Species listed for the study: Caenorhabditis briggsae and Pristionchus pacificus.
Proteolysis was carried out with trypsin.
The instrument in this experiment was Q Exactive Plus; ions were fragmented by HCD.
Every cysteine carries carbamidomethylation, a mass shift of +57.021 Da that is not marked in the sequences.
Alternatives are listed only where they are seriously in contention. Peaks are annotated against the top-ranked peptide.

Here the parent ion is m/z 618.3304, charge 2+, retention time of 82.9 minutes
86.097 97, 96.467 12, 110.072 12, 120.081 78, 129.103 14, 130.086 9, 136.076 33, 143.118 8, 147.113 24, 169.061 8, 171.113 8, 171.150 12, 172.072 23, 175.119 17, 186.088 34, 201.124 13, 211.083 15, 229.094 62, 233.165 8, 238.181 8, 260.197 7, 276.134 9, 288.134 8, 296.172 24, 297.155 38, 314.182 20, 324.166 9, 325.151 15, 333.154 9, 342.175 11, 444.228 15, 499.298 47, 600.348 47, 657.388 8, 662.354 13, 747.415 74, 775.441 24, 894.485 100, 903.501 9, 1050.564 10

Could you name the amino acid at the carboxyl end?
Arginine (R).

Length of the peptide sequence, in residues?
Residues: 11.

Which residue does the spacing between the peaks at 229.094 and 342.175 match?
The spacing of 113.081 matches leucine or isoleucine (L/I), whose residue mass is 113.084.

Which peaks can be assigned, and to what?
86.097: L/I immonium | 120.081: F immonium | 143.118: GL-CO internal | 171.113: GL internal | 172.072: b2 | 175.119: y1 | 211.083: b3-H2O | 229.094: b3 | 314.182: a4 | 324.166: b4-H2O | 325.151: b4-NH3 | 342.175: b4 | 499.298: y4 | 600.348: y5 | 747.415: y6 | 894.485: y7

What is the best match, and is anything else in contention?
1. GNGLFFTPLNR: confident, 99%